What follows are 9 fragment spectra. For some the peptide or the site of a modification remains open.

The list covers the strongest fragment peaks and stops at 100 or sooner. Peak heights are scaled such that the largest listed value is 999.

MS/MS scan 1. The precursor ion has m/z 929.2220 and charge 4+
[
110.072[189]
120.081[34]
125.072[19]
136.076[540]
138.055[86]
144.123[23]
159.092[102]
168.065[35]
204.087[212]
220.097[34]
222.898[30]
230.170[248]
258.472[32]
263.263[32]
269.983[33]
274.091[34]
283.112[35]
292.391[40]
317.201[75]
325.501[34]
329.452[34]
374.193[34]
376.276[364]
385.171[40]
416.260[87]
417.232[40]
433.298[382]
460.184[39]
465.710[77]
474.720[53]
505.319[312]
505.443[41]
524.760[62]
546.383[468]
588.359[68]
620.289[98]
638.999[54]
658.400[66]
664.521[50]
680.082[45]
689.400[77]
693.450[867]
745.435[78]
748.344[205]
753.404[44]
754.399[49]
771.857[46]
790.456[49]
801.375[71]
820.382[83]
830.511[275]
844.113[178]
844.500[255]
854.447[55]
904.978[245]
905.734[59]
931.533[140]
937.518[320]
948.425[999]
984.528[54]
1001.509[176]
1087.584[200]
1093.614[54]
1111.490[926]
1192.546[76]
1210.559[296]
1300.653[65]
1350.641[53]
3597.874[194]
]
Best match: (+229.16)-SLVESVSSS(+79.97)PNK(+229.16)ESNEEEQVWHFLGK(+229.16)
Probability correct: 65%
Other candidates: (+229.16)-SLVESVSS(+79.97)SPNK(+229.16)ESNEEEQVWHFLGK(+229.16), probability 15%; (+229.16)-SLVESVSSSPNK(+229.16)ES(+79.97)NEEEQVWHFLGK(+229.16), probability 5%
Source protein: Inorganic pyrophosphatase 2, mitochondrial (PPA2, Q9H2U2)
Location: 309-334
Peak assignments for the leading candidate: 110.072 imm(H); 120.081 imm(F); 159.092 imm(W); 230.170 cleaved tag; 317.201 b1; 376.276 y1; 433.298 y2; 546.383 y3; 658.400 b4; 693.450 y4; 745.435 b5; 830.511 y5; 844.500 b6; 931.533 b7; 1087.584 b9-H3PO4; 1300.653 b20-H3PO4++

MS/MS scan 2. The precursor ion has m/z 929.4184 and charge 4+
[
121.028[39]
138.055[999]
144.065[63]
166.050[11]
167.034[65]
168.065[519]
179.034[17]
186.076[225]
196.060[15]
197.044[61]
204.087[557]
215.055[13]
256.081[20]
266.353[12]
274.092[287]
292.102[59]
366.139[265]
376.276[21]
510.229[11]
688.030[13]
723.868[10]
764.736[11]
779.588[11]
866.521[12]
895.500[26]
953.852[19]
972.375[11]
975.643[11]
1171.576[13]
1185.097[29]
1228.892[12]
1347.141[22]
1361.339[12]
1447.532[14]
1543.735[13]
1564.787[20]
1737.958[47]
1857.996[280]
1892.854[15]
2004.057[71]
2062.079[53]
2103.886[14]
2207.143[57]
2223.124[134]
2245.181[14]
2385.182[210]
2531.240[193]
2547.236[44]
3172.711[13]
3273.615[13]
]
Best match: unknown

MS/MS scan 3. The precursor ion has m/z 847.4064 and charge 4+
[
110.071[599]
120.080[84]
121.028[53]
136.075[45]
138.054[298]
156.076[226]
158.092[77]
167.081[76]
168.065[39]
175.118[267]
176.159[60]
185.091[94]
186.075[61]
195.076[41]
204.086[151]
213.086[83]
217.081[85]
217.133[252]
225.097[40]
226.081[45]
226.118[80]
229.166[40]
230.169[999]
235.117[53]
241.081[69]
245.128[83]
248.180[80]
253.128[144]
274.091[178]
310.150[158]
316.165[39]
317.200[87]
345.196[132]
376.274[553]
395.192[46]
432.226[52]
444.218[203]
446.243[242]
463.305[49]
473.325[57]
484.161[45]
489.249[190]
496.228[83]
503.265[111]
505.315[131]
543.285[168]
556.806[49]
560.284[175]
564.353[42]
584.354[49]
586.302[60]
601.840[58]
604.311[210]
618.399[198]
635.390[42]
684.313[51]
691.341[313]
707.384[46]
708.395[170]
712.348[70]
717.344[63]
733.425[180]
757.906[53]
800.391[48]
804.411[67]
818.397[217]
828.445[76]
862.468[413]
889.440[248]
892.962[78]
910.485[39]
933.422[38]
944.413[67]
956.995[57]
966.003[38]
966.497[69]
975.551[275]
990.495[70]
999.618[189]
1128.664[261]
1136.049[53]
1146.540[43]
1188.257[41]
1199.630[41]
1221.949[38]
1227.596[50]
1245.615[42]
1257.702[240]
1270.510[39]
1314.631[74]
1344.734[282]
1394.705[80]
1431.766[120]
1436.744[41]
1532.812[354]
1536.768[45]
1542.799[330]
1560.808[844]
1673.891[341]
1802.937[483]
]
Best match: (+229.16)-SEPVK(+229.16)EESS(+79.97)ELEQPFAQDTSSVGPDR
Probability correct: 90%
Other candidates: (+229.16)-SEPVK(+229.16)EES(+79.97)SELEQPFAQDTSSVGPDR, probability 5%
Modified residues: a TMT 6/10/11-plex tag on the N-terminus, a TMT 6/10/11-plex tag on K5 and phosphorylation on S9
Precursor mass error: -0.1 ppm
Peak assignments for the leading candidate: 120.080 imm(F); 158.092 y1-NH3; 175.118 y1; 230.169 cleaved tag; 316.165 internal-PFA; 317.200 b1; 444.218 y4; 446.243 b2; 543.285 y5; 707.384 b9-H3PO4++; 717.344 y7; 800.391 y8-H2O; 818.397 y8; 828.445 b11-H3PO4++; 892.962 b12-H3PO4++; 933.422 y9; 956.995 b13-H3PO4++; 999.618 b5; 1128.664 b6; 1227.596 b17++; 1257.702 b7; 1344.734 b8; 1542.799 b10-H3PO4

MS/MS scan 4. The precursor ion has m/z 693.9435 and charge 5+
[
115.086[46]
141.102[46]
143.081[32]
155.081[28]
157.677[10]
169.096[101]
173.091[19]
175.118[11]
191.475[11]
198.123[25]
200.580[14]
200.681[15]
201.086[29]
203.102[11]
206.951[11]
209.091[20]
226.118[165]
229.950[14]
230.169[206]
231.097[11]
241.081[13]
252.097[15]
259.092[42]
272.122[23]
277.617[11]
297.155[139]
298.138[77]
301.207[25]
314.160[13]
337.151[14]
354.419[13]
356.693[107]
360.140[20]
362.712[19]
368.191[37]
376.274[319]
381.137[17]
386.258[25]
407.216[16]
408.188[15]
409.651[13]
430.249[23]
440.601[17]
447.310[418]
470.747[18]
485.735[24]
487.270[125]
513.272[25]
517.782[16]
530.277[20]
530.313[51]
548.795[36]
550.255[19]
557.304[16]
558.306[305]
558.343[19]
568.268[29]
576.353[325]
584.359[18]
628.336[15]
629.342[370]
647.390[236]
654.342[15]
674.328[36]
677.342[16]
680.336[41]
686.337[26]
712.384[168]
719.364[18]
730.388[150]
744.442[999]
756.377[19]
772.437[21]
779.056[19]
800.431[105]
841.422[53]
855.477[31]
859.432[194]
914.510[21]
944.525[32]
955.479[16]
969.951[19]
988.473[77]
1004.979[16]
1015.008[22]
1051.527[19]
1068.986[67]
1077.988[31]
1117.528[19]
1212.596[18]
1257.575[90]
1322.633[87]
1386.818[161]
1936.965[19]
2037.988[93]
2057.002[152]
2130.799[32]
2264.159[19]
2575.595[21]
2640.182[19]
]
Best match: (+229.16)-AEGAATEEEGT(+79.97)PK(+229.16)ESEPQAAAEPAEAK(+229.16)
Probability correct: 95%
Modified residues: a TMT 6/10/11-plex tag on the N-terminus, phosphorylation on T11, a TMT 6/10/11-plex tag on K13 and a TMT 6/10/11-plex tag on K27
Precursor mass error: +0.2 ppm
Source protein: Brain acid soluble protein 1 (BASP1, P80723)
Location: 26-52
Peak assignments: 115.086 internal-AA-CO; 141.102 internal-PA-CO; 143.081 internal-AA; 155.081 internal-AT-H2O; 169.096 internal-PA; 173.091 internal-AT; 198.123 internal-PQ-CO; 201.086 internal-AE; 203.102 internal-TE-CO; 226.118 internal-PQ; 230.169 cleaved tag; 231.097 internal-TE; 241.081 internal-EE-H2O; 259.092 internal-EE; 272.122 internal-AAE; 297.155 internal-PQA; 298.138 internal-AEP; 301.207 b1; 360.140 internal-TEE; 368.191 internal-PQAA; 376.274 y1; 430.249 b2; 447.310 y2; 487.270 b3; 530.313 a4; 558.306 b4; 558.343 y3-H2O; 568.268 internal-PQAAAE; 576.353 y3; 584.359 internal-PK(+229.16)E; 629.342 b5; 647.390 y4; 712.384 b6-H2O; 730.388 b6; 744.442 y5; 800.431 internal-PK(+229.16)ESE; 841.422 b7-H2O; 855.477 y6-H2O; 859.432 b7; 944.525 y7; 969.951 b14++; 988.473 b8; 1068.986 b16-H2O++; 1077.988 b16++; 1212.596 b20-H3PO4++; 1257.575 b11-H3PO4; 2057.002 b16-H3PO4

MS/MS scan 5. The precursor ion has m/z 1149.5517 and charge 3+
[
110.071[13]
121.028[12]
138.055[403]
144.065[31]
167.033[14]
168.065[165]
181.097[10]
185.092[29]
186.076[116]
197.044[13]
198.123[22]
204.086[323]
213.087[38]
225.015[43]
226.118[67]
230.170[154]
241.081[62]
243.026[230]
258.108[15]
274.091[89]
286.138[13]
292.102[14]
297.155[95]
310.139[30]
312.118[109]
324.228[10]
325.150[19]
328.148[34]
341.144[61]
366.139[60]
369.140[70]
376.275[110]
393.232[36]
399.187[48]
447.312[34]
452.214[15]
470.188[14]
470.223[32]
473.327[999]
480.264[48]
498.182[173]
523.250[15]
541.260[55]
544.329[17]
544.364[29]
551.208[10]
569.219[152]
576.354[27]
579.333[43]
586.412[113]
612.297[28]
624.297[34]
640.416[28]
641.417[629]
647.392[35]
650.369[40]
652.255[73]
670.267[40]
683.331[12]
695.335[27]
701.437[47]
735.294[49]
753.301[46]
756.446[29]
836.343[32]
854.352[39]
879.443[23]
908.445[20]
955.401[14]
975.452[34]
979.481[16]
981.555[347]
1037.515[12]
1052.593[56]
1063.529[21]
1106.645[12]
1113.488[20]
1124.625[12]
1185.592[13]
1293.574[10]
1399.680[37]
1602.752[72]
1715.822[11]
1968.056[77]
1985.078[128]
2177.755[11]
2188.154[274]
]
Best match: (+42.01)-S(+79.97)EAGEATTTTTTTLPQAPTEAAAAAPQDPAPK(+229.16)
Probability correct: 90%
Modified residues: acetylation on the N-terminus, phosphorylation on S1 and a TMT 6/10/11-plex tag on K32
Precursor mass error: -0.2 ppm
Source protein: Y-box-binding protein 3 (YBX3, P16989)
Location: 2-33
Peak assignments: 185.092 internal-DP-CO; 198.123 internal-PQ-CO; 213.087 internal-DP; 226.118 internal-PQ; 230.170 cleaved tag; 241.081 b2-H3PO4; 258.108 internal-EAG; 297.155 internal-PQA; 310.139 internal-PTE-H2O; 312.118 b3-H3PO4; 328.148 internal-PTE; 341.144 internal-PQD; 369.140 b4-H3PO4; 376.275 y1; 399.187 internal-APTE; 470.223 internal-PTEAA; 473.327 y2; 498.182 b5-H3PO4; 541.260 internal-PTEAAA; 544.364 y3; 569.219 b6-H3PO4; 624.297 internal-PQAPTE; 641.417 y4; 670.267 b7-H3PO4; 756.446 y5; 981.555 y7; 1052.593 y8

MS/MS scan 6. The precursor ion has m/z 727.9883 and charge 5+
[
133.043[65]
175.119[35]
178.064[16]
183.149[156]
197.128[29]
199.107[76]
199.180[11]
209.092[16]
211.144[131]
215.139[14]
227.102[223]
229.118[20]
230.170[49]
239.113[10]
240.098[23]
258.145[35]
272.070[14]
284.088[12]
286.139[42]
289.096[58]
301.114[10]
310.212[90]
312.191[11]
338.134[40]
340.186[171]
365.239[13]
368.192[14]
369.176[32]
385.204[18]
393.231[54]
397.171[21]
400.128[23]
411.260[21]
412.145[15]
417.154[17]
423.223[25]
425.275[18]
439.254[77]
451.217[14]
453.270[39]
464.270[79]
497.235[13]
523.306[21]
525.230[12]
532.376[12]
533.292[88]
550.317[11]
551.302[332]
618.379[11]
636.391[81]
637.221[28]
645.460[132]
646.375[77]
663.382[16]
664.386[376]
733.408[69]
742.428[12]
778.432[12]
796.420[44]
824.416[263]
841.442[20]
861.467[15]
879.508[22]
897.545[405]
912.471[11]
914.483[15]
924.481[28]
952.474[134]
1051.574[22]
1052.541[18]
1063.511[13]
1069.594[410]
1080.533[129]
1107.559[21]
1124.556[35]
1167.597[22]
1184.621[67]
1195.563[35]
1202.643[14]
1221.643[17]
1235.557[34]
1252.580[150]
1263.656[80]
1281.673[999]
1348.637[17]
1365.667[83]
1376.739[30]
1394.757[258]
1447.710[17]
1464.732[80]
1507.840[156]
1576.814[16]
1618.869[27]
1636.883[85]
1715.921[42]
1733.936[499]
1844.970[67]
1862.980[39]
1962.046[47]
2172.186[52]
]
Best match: (+229.16)-YASIC(+57.02)QQNGIVPIVEPEILPDGDHDLK(+229.16)R isolated at M+1
Probability correct: 90%
Modified residues: a TMT 6/10/11-plex tag on the N-terminus, carbamidomethylation on C5 and a TMT 6/10/11-plex tag on K27
Peak assignments: 133.043 imm(C(cam)); 175.119 y1; 183.149 internal-PI-CO; 197.128 internal-VP; 199.107 internal-EP-CO; 209.092 internal-EP-H2O; 211.144 internal-PI; 227.102 internal-EP; 229.118 internal-VE; 230.170 cleaved tag; 289.096 internal-C(+57.02)Q; 310.212 internal-IVP; 340.186 internal-PEI; 365.239 a1; 393.231 b1; 417.154 internal-C(+57.02)QQ; 439.254 internal-PIVE; 453.270 internal-PEIL; 464.270 b2; 523.306 a3; 532.376 y2; 533.292 b3-H2O; 551.302 b3; 636.391 a4; 637.221 internal-PDGDHD; 645.460 y3; 646.375 b4-H2O; 664.386 b4; 796.420 a5; 824.416 b5; 897.545 y5; 924.481 a6; 952.474 b6; 1051.574 y7-H2O; 1052.541 a7; 1063.511 b7-NH3; 1069.594 y7; 1080.533 b7; 1167.597 y8-NH3; 1184.621 y8; 1263.656 y9-H2O; 1281.673 y9; 1376.739 y10-H2O; 1394.757 y10; 1507.840 y11; 1618.869 y12-H2O; 1636.883 y12; 1715.921 y13-H2O; 1733.936 y13; 1844.970 y14-H2O; 1862.980 y14; 1962.046 y15; 2172.186 y17

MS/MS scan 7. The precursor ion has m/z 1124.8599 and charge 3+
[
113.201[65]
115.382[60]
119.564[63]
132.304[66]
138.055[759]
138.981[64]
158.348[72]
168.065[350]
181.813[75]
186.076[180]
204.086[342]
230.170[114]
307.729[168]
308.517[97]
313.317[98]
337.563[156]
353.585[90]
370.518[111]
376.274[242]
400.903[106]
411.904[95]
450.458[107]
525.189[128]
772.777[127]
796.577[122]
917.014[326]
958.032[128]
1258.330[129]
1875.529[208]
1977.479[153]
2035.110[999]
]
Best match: (+42.01)-MTS(+79.97)PLC(+57.02)RAASANALPPQDQASTPSS(+79.97)RVK(+229.16)
Probability correct: 10%
Other candidates: (+42.01)-MTS(+79.97)PLC(+57.02)RAASANALPPQDQASTPS(+79.97)SRVK(+229.16), probability 10%; (+42.01)-MTS(+79.97)PLC(+57.02)RAASANALPPQDQAST(+79.97)PSSRVK(+229.16), probability 5%; (+42.01)-MTS(+79.97)PLC(+57.02)RAASANALPPQDQAS(+79.97)TPSSRVK(+229.16), probability 5%; another sequence or form, probability 70%
Peak assignments for the leading candidate: 230.170 cleaved tag; 376.274 y1

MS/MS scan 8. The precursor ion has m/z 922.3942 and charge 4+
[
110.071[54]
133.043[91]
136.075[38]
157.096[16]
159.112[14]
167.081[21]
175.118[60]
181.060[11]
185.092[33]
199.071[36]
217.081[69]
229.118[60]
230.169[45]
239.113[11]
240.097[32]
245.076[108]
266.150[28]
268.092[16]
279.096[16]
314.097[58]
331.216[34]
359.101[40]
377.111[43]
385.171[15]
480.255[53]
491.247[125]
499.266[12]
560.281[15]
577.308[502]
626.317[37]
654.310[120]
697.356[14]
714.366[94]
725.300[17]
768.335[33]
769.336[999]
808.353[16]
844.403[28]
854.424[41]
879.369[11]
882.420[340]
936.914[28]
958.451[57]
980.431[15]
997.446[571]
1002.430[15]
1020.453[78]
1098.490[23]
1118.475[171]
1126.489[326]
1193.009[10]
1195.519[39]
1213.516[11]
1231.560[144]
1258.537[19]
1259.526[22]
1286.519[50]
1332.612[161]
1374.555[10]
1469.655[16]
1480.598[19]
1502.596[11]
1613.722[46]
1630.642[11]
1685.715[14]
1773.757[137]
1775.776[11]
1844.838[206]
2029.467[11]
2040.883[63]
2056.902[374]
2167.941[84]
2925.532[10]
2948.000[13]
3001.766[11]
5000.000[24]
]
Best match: (+229.16)-TC(+57.02)QSWSSM(+15.99)T(+79.97)PHWHQRTTEYY(+79.97)PNGGLTR
Probability correct: 35%
Other candidates: (+229.16)-TC(+57.02)QSWSSM(+15.99)T(+79.97)PHWHQRTTEY(+79.97)YPNGGLTR, probability 25%; (+229.16)-TC(+57.02)QS(+79.97)WSSM(+15.99)TPHWHQRTTEYY(+79.97)PNGGLTR, probability 5%; (+229.16)-TC(+57.02)QS(+79.97)WSSM(+15.99)TPHWHQRTTEY(+79.97)YPNGGLTR, probability 5%; another sequence or form, probability 30%
Peak assignments for the leading candidate: 110.071 imm(H); 133.043 imm(C(cam)); 136.075 imm(Y); 175.118 y1; 230.169 cleaved tag; 331.216 b1; 491.247 b2; 697.356 y7-NH3; 936.914 y15++; 1098.490 y17++; 1118.475 b15++; 1213.516 b8

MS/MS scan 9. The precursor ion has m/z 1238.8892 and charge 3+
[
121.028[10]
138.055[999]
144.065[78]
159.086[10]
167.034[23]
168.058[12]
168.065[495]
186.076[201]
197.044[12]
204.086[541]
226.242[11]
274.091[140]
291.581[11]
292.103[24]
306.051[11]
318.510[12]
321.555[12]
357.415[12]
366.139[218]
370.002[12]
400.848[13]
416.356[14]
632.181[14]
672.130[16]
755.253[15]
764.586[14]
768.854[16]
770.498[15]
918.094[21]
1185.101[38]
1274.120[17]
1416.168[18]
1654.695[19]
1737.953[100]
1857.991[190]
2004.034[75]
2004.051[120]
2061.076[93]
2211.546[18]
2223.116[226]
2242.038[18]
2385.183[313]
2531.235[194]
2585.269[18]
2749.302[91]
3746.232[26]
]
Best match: no peptide assigned

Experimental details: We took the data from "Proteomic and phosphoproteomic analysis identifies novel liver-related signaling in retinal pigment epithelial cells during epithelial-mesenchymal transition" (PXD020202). Organism(s): Homo sapiens. The study examines early signaling and protein abundance changes during epithelial-mesenchymal transition of human induced pluripotent stem cell-derived retinal pigment epithelium monolayers. EMT was induced by enzymatic dissociation or by co-treatment with TGF-beta and TNF-alpha, and the proteome and phosphoproteome were measured at 1 hour and 12 hours. Ten samples were multiplexed with TMT 10-plex. The peptides result from digestion with trypsin. The instrument was Q Exactive. Charge deconvolution was applied to those fragments whose charge was readable.